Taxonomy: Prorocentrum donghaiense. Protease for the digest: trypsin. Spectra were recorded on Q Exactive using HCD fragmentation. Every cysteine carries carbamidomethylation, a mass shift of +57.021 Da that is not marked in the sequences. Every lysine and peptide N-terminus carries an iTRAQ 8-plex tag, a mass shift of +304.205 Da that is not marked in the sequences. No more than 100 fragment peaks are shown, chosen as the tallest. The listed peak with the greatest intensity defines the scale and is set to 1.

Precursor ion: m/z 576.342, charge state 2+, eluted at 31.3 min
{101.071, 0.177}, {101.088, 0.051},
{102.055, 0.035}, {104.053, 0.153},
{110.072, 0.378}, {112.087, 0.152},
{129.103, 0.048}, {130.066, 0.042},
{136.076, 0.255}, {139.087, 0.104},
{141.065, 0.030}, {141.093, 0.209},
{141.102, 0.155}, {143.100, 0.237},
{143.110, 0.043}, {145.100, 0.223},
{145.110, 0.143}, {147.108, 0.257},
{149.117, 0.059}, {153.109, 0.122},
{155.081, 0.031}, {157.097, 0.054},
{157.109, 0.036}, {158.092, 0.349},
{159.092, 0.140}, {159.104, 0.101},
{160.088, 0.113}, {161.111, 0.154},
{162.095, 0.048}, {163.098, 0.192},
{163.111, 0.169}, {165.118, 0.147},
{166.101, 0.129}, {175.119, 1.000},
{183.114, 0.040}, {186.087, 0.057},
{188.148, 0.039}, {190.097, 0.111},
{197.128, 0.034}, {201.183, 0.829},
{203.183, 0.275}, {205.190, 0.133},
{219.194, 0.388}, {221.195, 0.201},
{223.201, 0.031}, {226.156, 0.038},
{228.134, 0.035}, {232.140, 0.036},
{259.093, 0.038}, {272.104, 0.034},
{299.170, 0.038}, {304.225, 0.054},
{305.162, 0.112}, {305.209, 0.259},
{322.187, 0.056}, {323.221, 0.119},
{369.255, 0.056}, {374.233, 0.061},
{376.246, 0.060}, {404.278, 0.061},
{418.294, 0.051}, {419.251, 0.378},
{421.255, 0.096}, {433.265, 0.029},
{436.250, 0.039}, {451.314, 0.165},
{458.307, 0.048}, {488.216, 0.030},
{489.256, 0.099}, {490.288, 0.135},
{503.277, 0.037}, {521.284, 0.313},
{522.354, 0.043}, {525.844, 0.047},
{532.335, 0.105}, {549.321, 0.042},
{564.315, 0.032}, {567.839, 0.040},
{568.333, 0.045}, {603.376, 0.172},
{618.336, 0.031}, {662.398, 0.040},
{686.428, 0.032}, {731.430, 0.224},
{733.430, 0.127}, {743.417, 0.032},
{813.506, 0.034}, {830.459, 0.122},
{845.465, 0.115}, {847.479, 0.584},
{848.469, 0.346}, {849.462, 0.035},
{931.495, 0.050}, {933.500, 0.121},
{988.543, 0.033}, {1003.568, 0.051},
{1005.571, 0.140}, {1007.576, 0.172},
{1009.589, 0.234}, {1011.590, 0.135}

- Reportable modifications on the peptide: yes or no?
  Nope.

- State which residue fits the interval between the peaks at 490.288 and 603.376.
  Difference 113.088, in line with leucine or isoleucine (L/I) (residue mass 113.084).

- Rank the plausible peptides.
  NALQVFR - firm, 99%

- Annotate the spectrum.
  {"101.071": "immonium Q", "112.087": "immonium R-NH3", "157.109": "y1-H2O", "158.092": "y1-NH3", "175.119": "y1", "305.162": "y2-NH3", "322.187": "y2", "419.251": "b1", "421.255": "y3", "490.288": "b2", "549.321": "y4", "567.839": "parent-NH3 2+", "603.376": "b3", "662.398": "y5", "731.430": "b4", "733.430": "y6"}

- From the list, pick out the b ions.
  b1, b2, b3 and b4.